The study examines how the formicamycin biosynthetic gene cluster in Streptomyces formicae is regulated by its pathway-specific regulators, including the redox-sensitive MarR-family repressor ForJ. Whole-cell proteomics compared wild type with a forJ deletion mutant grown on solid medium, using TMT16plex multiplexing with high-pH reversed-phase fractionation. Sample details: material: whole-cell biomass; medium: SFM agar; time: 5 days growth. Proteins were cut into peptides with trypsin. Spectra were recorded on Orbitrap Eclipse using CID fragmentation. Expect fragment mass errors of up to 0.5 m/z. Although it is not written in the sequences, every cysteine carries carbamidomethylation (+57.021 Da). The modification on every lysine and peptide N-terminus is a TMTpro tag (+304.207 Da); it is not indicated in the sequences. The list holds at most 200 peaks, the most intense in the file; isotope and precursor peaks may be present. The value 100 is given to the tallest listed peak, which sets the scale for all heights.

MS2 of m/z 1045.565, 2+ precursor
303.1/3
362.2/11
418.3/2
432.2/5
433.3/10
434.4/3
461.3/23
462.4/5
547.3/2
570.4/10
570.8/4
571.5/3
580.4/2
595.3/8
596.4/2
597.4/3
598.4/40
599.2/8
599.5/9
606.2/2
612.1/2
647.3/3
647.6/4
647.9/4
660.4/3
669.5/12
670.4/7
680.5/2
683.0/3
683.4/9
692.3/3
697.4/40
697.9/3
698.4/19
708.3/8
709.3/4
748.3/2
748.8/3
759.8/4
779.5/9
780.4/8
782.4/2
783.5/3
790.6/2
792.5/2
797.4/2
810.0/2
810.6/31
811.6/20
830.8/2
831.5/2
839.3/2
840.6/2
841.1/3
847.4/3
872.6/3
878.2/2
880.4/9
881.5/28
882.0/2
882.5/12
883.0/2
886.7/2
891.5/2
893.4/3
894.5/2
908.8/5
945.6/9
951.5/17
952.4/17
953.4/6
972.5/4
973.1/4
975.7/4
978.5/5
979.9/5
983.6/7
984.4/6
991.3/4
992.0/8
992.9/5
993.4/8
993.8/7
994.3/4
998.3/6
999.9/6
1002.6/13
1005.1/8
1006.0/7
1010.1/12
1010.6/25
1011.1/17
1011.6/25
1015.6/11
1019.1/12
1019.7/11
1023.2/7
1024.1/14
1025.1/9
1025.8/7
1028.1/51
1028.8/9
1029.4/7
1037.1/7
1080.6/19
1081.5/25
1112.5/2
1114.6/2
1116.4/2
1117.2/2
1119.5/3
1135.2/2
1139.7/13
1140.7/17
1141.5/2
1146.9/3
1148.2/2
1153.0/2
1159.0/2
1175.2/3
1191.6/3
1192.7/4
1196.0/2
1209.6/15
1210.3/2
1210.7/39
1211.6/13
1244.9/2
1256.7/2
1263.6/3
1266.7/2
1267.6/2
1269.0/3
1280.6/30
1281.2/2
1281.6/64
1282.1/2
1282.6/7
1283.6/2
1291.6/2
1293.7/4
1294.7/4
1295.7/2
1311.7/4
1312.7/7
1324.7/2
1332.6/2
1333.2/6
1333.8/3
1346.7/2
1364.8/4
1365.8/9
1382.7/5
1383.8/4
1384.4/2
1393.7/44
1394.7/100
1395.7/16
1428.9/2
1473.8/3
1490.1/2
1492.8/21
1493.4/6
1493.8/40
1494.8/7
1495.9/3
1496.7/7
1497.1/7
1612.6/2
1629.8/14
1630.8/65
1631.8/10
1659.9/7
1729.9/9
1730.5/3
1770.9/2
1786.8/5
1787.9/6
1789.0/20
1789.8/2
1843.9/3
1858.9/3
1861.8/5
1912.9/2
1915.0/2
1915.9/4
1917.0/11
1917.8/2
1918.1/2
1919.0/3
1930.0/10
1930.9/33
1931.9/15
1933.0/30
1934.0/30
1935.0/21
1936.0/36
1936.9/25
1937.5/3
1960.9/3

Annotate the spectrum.
432.2 (y4+), 595.3 (y5+ +Y), 708.3 (y6+ +L), 779.5 (y7+ +A), 880.4 (y8+ +T), 951.5 (y9+ +A), 1080.6 (y10+ +E), 1209.6 (y11+ +E), 1280.6 (y12+ +A), 1393.7 (y13+ +L), 1492.8 (y14+ +V), 1629.8 (y15+ +H), 362.2 (b1+ +G), 461.3 (b2+ +V), 598.4 (b3+ +H), 697.4 (b4+ +V), 810.6 (b5+ +L), 881.5 (b6+ +A), 1010.6 (b7+ +E), 1139.7 (b8+ +E), 1210.7 (b9+ +A), 1311.7 (b10+ +T), 1382.7 (b11+ +A), 1495.9 (b12+ +L), 1915.9 (b16+), 1191.6 (y11-H2O+), 1263.6 (y12-NH3+), 580.4 (b3-H2O+), 792.5 (b5-H2O+), 1192.7 (b9-H2O+), 1293.7 (b10-H2O+), 1364.8 (b11-H2O+), 433.3 (a2+), 570.4 (a3+), 669.5 (a4+), 462.4 (b2+ iso1), 596.4 (y5+ iso1), 709.3 (y6+ iso1), 811.6 (b5+ iso1), 1211.6 (b9+ iso1), 1383.8 (b11+ iso1)

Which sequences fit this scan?
GVHVLAEEATALYEGAR
Chance of being right: 99%
Other contenders: none

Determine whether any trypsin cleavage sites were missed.
No site was missed.

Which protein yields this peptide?
cysteine desulfurase (KY5_1842c, A0A291Q4Z5), residues 63 to 79; number of other genes with the same peptide: 1.